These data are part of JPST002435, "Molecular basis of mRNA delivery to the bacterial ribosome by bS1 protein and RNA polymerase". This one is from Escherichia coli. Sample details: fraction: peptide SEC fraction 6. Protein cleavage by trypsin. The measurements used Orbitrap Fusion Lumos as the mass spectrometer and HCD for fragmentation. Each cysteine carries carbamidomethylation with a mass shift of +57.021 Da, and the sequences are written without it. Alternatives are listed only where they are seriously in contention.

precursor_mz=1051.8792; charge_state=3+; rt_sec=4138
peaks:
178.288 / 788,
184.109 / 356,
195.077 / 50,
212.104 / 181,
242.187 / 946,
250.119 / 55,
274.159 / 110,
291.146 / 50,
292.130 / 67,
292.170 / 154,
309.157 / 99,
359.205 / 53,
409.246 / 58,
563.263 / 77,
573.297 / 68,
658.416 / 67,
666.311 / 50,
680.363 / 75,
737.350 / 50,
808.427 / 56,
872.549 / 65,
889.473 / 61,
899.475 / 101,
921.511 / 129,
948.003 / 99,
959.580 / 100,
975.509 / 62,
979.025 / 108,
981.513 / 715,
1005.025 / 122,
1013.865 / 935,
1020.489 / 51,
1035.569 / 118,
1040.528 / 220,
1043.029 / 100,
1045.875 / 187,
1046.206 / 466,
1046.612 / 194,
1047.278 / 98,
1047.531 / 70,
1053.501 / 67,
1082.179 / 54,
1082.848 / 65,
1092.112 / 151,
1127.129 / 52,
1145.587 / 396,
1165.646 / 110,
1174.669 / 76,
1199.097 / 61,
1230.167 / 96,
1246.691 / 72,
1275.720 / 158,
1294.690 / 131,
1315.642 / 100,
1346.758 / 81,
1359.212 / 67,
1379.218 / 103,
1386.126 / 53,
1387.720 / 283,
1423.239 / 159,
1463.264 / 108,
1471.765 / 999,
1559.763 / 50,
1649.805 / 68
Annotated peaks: 184.109 is a2, 195.077 is b2-NH3, 212.104 is b2, 291.146 is b3-H2O, 292.130 is b3-NH3, 309.157 is b3, 409.246 is y3, 573.297 is y11^2, 680.363 is y6, 808.427 is y15^2, 921.511 is y17^2, 979.025 is y18^2, 981.513 is y27^3, 1005.025 is b18^2, 1013.865 is y28^3, 1035.569 is y19^2, 1045.875 is prec-H2O^3, 1046.206 is prec-NH3^3, 1092.112 is y20^2, 1145.587 is y11, 1165.646 is y21^2, 1230.167 is y22^2, 1294.690 is y23^2, 1359.212 is y24^2, 1379.218 is y25-NH3^2, 1387.720 is y25^2, 1423.239 is y26^2, 1463.264 is y27-NH3^2, 1471.765 is y27^2
Matches: {"NPPAGEEEFLLDLLTNRVPPGVDEAAYVK": "99%"}
Modifications: none; Mass error: +4.0 ppm; Intensity explained: 59%; Bond coverage: 16 of 28; Neutral mass: 3152.616 Da; Residues the ladder does not order: T15-V18, P19-D23, E24-A26, Y27-K29